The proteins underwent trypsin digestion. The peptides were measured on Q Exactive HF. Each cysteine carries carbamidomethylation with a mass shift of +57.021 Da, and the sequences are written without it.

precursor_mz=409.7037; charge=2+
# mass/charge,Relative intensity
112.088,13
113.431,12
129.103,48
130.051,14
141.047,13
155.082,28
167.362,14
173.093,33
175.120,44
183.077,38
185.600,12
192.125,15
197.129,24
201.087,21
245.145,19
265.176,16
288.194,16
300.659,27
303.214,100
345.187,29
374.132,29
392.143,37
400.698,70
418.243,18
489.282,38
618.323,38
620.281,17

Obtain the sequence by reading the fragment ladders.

Precursor record: m/z 409.7037 | charge 2+ | neutral mass 817.393 Da.

Reading from the C-terminal end, the y series starts at water plus a proton (19.018):
y1 175.120: +156.102 = R
y2 303.214: +128.094 = K
y3 418.243: +115.029 = D
y4 489.282: +71.039 = A
y5 618.323: +129.041 = E
Gap between the last y ion and the whole peptide (MH+): 200.08 = a gap consistent with A + E

Combined: [200.08]EADKR. These steps give only the mass of each gap.

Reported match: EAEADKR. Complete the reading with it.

The gap of 200.08 is EA, calculated 200.080.
Its calculated mass is 817.393 Da, and the precursor gives 817.393.

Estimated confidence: 99%
Peak annotations: 175.120 = y1, 303.214 = y2, 418.243 = y3, 489.282 = y4, 245.145 = y4^2+, 618.323 = y5, 345.187 = y6^2+, 201.087 = b2, 300.659 = y5-H2O^2+, 183.077 = b2-H2O, 173.093 = a2, 400.698 = p-H2O^2+, 112.088 = immonium R-NH3